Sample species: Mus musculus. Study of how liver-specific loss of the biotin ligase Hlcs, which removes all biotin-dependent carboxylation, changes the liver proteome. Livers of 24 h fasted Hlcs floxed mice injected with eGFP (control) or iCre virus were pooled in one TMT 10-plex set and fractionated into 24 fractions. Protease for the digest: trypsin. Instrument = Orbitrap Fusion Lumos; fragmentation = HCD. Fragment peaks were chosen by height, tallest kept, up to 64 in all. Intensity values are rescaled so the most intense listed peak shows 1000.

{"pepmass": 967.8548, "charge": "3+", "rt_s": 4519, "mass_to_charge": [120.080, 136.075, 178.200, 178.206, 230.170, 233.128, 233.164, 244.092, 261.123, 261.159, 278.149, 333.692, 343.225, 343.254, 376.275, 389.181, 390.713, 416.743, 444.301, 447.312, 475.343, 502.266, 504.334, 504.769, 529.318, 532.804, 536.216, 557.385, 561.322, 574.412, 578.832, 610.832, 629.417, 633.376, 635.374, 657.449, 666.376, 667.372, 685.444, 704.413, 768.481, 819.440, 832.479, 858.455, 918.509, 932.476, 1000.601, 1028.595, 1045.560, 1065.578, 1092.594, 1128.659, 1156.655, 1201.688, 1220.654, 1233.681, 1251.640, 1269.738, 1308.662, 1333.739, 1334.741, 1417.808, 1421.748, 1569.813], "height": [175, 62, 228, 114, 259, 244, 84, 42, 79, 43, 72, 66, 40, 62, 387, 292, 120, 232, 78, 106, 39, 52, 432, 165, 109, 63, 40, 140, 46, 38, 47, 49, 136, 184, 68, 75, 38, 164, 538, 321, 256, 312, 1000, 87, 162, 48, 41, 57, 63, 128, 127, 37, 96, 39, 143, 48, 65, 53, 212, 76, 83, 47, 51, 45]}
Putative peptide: [TMT6plex]-LTLQM[Oxidation]PYQLFIGGEFVDAEGAK[TMT6plex] [almost certain]
Calculated monoisotopic mass: 2900.5400 Da
Precursor error: +0.9 ppm
Intensity explained: 74%
Bond coverage: 19 of 21
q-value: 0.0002
Protein: Cytosolic 10-formyltetrahydrofolate dehydrogenase (Aldh1l1, Q8R0Y6)
Residues the ladder does not order: P6-Y7, G13-E14
Fragment assignments: 120.080 [immonium F]; 136.075 [immonium Y]; 230.170 [cleaved tag]; 233.128 [internal PY-CO]; 233.164 [internal LF-CO]; 244.092 [internal GGE]; 261.123 [internal PY]; 261.159 [internal LF]; 343.254 [b1]; 376.275 [y1]; 389.181 [internal LQM[Oxidation]]; 444.301 [b2]; 447.312 [y2]; 502.266 [internal PYQL]; 504.334 [y3]; 536.216 [internal QM[Oxidation]PY]; 557.385 [b3]; 633.376 [y4]; 657.449 [a4]; 685.444 [b4]; 704.413 [y5]; 768.481 [b5-CH4SO]; 819.440 [y6]; 832.479 [b5]; 918.509 [y7]; 1028.595 [b7-CH4SO]; 1065.578 [y8]; 1092.594 [b7]; 1156.655 [b8-CH4SO]; 1220.654 [b8]; 1251.640 [y10]; 1269.738 [b9-CH4SO]; 1308.662 [y11]; 1333.739 [b9]; 1334.741 [b9 iso1]; 1421.748 [y12]